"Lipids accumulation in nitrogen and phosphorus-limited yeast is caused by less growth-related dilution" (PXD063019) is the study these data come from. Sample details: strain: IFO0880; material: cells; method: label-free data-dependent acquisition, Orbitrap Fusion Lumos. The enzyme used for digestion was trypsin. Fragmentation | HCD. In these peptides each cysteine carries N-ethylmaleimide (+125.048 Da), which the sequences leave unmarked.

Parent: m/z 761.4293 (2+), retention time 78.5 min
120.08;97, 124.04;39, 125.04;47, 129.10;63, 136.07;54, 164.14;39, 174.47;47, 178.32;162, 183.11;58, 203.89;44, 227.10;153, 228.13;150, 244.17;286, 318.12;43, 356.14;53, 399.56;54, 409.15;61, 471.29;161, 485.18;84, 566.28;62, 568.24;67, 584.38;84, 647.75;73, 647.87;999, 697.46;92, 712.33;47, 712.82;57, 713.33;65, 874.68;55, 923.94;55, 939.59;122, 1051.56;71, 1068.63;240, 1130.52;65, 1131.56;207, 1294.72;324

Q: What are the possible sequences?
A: LNPEEEILLGAVPK
Estimated confidence: 99%

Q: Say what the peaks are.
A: 647.87 (y(12) 2+), 1294.72 (y(12)), 244.17 (y(2)), 1068.63 (y(10)), 471.29 (y(5)), 227.10 (int(PE)), 228.13 (b(2)), 939.59 (y(9)), 697.46 (y(7)), 584.38 (y(6)), 1051.56 (b(9)), 129.10 (y(1)-H2O), 356.14 (int(PEE))